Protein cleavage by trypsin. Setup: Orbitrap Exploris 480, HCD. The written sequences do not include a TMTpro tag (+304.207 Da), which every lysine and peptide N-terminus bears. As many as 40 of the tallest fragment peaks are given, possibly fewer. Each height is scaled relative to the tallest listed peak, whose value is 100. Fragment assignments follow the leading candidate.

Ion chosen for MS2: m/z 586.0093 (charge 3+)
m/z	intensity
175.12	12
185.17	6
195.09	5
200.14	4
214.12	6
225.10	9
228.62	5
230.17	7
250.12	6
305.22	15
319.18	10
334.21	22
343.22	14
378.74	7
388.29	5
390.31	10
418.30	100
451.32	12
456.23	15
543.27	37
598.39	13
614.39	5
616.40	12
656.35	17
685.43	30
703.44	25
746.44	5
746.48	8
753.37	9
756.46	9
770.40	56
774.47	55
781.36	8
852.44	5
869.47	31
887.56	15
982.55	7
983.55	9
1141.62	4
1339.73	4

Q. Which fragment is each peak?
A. y1 +R (175.12); y3 +GS (319.18); y4 +H (456.23); y4^2+ (228.62); y5 +S (543.27); y6 +L (656.35); y7 +N (770.40); y8 +V (869.47); y9 +L (982.55); b1 +L (418.30); b3 +PT (616.40); b4 +S (703.44); b5 +A (774.47); b6 +L (887.56); y7-17 (753.37); y8-17 (852.44); b3-18 (598.39); b4-18 (685.43); b5-18 (756.46); a1 (390.31); a5 (746.48); internal HG (195.09); internal VN (214.12); internal SH (225.10); intact tag (305.22)

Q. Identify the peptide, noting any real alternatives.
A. LPTSALVNLSHGSR, probability 0.99

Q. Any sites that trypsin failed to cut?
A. None present.

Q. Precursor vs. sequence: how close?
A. The theoretical value, m/z 586.0061, yields a relative error of +5.5 ppm.

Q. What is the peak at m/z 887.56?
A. Ion: b6. m/z: 887.56. Corresponds to the first 6 residues (LPTSAL), charge 1+.